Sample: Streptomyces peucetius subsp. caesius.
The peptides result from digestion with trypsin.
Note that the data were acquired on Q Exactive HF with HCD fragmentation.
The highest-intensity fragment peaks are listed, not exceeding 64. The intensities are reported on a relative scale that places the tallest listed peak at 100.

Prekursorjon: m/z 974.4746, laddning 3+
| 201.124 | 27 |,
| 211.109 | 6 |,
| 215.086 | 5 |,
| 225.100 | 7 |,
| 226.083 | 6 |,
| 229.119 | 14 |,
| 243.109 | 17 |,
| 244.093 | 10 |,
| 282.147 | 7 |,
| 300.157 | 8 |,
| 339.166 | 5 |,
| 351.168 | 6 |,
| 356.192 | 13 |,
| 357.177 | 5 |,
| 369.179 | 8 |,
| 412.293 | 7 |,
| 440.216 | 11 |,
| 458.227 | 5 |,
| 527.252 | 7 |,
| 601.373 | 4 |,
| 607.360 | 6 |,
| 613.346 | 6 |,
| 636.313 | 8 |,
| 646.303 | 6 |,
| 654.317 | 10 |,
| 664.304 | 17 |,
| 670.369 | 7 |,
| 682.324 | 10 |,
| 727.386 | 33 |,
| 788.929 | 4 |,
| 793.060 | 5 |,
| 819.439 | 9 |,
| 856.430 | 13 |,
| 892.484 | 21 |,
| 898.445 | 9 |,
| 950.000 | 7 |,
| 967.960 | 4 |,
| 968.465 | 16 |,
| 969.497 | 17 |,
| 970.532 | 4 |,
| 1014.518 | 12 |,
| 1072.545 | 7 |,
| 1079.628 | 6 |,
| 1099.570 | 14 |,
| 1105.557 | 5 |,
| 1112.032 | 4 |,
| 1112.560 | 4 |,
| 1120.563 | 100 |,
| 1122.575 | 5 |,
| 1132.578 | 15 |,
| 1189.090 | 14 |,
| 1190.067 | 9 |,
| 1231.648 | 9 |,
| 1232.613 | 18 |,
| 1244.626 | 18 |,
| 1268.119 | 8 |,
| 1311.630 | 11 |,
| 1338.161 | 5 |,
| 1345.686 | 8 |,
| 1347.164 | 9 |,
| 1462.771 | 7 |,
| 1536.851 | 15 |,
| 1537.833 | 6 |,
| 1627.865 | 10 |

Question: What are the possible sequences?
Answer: EVASASHPDEDRPWLVYLEGGPGNAVR, 90%

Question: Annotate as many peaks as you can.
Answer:
ion	m/z
y20^2	1120.563
y8	727.386
a2	201.124
y16^2	892.484
y22^2	1232.613
internal-GNA	243.109
b7-H2O	664.304
parent-H2O^3	968.465
y11	1132.578
y21^2	1189.090
b2	229.119
y9	856.430
y18^2	1014.518
b5-H2O	440.216
y24^2	1311.630
b7	682.324
y15	1627.865
internal-EGG	244.093
y25^2	1347.164
y25^3	898.445
y12	1231.648
b3	300.157
y23^2	1268.119
b4-H2O	369.179
b3-H2O	282.147
y17^2	950.000
y7	670.369
internal-SH	225.100
b6-H2O	527.252
y6	613.346
internal-EGG-H2O	226.083
b2-H2O	211.109
y25-H2O^2	1338.161
b5	458.227
internal-LEGG	357.177
y20-NH3^2	1112.032
b17-H2O^2	967.960